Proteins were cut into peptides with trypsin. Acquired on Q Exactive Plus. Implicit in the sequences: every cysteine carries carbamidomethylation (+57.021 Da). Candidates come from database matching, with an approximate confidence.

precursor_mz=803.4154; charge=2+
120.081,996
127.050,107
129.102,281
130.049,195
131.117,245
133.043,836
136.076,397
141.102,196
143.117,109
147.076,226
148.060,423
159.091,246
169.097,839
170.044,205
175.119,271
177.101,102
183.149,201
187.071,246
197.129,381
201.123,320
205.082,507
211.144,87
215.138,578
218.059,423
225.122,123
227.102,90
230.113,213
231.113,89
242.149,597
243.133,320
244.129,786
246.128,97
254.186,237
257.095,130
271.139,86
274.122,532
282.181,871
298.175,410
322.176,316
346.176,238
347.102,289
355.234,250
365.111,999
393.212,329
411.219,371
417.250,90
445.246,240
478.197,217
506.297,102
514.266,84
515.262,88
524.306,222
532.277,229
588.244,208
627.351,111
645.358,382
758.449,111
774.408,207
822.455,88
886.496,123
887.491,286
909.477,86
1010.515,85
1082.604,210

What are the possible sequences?
ELPAIYSLLQLCGE
ID confidence: 0.99

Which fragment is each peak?
| m/z | ion |
|---|---|
| 148.060 | y1 |
| 205.082 | y2 |
| 365.111 | y3 |
| 478.197 | y4 |
| 243.133 | b2 |
| 411.219 | b4 |
| 524.306 | b5 |
| 774.408 | b7 |
| 887.491 | b8 |
| 130.049 | y1-H2O |
| 187.071 | y2-H2O |
| 347.102 | y3-H2O |
| 588.244 | y5-H2O |
| 225.122 | b2-H2O |
| 322.176 | b3-H2O |
| 393.212 | b4-H2O |
| 506.297 | b5-H2O |
| 215.138 | a2 |
| 282.181 | internal LPA |
| 355.234 | internal LLQ |
| 445.246 | internal PAIY |
| 515.262 | internal LQLC |
| 532.277 | internal PAIYS |
| 645.358 | internal PAIYSL |
| 133.043 | imm C(cam) |
| 136.076 | imm Y |

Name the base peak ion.
m/z 365.111 = y3; the last 3 residues (CGE), charge 1+.

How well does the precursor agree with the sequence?
A theoretical m/z of 803.4133 puts the error at +2.6 ppm.

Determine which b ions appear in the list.
b2, b4, b5, b7 and b8.